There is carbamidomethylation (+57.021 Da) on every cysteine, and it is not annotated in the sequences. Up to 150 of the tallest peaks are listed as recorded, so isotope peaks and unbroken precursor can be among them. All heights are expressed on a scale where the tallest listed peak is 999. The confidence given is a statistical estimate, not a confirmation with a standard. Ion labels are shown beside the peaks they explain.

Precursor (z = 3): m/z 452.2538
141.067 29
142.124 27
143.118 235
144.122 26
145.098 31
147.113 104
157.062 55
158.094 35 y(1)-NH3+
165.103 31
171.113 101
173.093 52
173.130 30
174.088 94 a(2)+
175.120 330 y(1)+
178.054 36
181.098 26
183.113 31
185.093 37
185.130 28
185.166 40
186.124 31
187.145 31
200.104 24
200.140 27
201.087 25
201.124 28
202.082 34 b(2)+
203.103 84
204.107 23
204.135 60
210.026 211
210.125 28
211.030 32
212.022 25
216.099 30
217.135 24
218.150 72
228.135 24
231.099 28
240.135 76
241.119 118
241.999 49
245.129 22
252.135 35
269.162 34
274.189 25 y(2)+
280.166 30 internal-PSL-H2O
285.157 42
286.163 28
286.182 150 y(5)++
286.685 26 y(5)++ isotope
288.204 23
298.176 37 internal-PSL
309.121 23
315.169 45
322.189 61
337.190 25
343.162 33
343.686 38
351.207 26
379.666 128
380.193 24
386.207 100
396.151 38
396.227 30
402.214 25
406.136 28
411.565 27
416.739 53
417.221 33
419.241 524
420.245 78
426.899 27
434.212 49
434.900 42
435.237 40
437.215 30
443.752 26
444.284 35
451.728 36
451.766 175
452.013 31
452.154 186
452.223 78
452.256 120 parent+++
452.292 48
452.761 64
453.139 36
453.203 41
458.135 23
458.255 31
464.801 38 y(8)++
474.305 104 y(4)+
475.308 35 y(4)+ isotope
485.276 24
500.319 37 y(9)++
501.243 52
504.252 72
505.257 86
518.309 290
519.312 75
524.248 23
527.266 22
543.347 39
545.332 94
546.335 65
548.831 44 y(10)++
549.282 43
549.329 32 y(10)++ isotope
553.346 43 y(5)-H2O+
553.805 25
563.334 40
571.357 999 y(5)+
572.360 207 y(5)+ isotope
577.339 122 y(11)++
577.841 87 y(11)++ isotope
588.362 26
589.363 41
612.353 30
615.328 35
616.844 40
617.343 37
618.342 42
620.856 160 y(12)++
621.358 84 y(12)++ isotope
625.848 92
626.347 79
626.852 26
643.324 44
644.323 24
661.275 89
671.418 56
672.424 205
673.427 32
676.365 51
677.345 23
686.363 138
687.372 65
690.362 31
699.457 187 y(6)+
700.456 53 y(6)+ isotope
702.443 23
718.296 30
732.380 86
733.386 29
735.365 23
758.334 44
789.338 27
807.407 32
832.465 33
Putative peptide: NSGD(-h2o)ATKKPSLVR
Probability correct: 0.90
Mods: dehydration on D4; Precursor error: +2.3 ppm; Intensity explained: 31%; Bonds covered: 10 of 12; Species: Chlamydomonas reinhardtii

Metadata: The sample comes from Chlamydomonas reinhardtii. Digestion: trypsin. Data were collected on Orbitrap Exploris 480.